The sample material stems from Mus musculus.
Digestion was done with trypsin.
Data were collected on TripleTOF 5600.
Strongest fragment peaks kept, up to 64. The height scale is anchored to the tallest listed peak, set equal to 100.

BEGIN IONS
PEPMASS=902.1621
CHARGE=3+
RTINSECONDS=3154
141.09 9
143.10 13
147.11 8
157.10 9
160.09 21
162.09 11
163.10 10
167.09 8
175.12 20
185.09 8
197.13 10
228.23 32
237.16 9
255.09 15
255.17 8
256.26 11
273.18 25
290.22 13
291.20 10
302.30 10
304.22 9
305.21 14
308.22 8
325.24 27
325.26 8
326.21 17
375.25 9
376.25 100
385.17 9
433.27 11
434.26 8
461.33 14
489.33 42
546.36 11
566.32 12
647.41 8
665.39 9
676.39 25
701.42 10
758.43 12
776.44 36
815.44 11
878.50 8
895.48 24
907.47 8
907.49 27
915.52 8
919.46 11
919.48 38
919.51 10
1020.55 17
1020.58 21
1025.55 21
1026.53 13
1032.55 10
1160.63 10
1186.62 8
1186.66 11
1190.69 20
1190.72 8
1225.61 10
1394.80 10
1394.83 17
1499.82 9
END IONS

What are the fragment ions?
175.12 → y1
305.21 → intact tag
433.27 → b1
546.36 → b2
647.41 → b3
676.39 → y6
758.43 → b4-H2O
776.44 → b4
907.49 → b5
919.48 → y9
1020.55 → y19-H2O(2+)
1020.58 → b6
1032.55 → y10
1160.63 → y11
1186.66 → b8-H2O

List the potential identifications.
[iTRAQ8plex]-QLTEMLPSILNQLGADSLTSLR
How sure: 99%
Not ruled out: nothing close

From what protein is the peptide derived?
Transcription factor BTF3 (Btf3, Q64152), residues 140 to 161.

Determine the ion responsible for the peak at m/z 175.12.
That peak, m/z 175.12, is y1: the last residue (R), charge 1+.

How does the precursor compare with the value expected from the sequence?
The calculated m/z is 902.1667, so the error is -5.1 ppm.